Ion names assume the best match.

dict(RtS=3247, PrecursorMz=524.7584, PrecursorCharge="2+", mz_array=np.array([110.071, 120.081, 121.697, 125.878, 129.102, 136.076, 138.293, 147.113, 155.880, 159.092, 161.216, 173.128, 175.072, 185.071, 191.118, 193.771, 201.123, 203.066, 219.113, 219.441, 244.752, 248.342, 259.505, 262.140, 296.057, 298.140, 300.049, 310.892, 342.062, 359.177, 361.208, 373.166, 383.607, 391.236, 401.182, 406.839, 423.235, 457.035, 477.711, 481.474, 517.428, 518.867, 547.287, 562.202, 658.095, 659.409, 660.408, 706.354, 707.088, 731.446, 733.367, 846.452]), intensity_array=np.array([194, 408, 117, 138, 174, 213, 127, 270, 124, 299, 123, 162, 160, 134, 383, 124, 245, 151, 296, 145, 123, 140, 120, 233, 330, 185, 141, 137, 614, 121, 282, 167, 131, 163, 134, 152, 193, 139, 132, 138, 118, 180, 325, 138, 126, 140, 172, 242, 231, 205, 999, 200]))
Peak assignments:
| m/z | ion |
|---|---|
| 147.11 | y1 |
| 262.14 | y2 |
| 361.21 | y3 |
| 547.29 | y4 |
| 733.37 | y5 |
| 846.45 | y6 |
| 203.07 | b2 |
| 129.10 | y1-H2O |
| 298.14 | b3-H2O |
| 175.07 | a2 |
| 401.18 | internal-WVD |
| 159.09 | immonium W |
Interpretation: DSIWWVDK, 99%
Modified residues: none | Monoisotopic mass: 1047.5025 Da | From protein: Transcription factor PU.1 (SPI1, P17947) | Taxon: Homo sapiens | Observed mass: 1047.502 Da | Order not shown by the fragments: D1-S2

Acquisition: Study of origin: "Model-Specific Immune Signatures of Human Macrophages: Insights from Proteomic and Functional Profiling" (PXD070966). Organism(s): Homo sapiens. The sample: material: PBMC-derived macrophages; treatment: untreated; time: 48 h; medium: RPMI-1640 with 5% human serum and M-CSF. enzyme=trypsin. The fragmentation method was HCD, and the measurements were made on Orbitrap Exploris 480.